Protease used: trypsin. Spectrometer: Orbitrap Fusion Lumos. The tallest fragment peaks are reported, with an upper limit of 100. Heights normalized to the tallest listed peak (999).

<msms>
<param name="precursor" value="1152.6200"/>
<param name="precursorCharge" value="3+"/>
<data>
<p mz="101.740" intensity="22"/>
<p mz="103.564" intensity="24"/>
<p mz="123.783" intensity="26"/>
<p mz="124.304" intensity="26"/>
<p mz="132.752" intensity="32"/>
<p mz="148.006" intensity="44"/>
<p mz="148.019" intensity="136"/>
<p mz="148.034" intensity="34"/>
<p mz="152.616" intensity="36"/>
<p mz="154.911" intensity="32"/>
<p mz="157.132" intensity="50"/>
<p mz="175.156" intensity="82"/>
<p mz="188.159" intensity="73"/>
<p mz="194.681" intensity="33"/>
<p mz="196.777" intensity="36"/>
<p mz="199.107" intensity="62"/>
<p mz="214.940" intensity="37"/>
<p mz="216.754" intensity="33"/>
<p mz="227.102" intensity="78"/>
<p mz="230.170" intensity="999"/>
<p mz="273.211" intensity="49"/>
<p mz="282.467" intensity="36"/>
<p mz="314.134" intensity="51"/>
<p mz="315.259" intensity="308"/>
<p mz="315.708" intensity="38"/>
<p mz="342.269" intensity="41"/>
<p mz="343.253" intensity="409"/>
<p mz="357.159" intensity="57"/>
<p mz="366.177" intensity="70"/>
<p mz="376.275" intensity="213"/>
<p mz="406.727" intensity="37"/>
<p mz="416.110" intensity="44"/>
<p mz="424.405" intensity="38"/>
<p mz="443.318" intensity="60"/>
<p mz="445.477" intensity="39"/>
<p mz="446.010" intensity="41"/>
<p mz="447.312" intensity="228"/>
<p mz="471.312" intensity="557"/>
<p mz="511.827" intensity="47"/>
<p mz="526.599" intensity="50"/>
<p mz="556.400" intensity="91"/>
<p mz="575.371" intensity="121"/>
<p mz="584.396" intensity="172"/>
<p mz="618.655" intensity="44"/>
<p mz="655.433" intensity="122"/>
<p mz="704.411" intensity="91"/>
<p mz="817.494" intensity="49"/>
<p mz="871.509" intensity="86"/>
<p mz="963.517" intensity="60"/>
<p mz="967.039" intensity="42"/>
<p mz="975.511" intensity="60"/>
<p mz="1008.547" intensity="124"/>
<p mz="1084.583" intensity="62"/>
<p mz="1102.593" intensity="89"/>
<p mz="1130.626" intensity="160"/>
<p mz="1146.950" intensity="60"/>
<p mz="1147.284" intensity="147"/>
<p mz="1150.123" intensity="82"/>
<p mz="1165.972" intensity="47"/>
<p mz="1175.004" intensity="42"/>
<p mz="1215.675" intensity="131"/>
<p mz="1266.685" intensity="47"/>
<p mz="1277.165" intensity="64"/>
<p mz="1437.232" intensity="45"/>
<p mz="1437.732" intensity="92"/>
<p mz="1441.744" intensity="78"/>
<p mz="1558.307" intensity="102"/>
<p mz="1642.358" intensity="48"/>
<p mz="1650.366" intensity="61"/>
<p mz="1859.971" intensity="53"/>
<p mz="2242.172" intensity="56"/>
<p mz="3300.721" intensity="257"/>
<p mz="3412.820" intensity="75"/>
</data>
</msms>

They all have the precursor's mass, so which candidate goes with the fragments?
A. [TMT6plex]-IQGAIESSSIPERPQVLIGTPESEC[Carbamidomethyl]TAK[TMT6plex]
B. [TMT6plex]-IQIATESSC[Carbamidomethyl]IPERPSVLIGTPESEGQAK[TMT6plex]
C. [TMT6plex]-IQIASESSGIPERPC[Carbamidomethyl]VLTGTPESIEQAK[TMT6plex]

[TMT6plex]-IQIASESSGIPERPC[Carbamidomethyl]VLTGTPESIEQAK[TMT6plex], listed as C. Matched b and y ion counts: 7 for A, 7 for B and 14 for C.

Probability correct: 99%
Interpreted peaks:
  199.107 internal TP
  227.102 internal PE
  230.170 intact tag
  314.134 internal PES
  315.259 a1
  343.253 b1
  357.159 internal PC[Carbamidomethyl]V
  376.275 y1
  443.318 a2
  447.312 y2
  471.312 b2
  556.400 a3
  575.371 y3
  584.396 b3
  655.433 b4
  704.411 y4
  817.494 y5
  871.509 b6
  1084.583 b18++
  1102.593 b9
  1130.626 y8
  1146.950 p-NH3+++
  1147.284 p-NH3+++ 13C
  1215.675 b10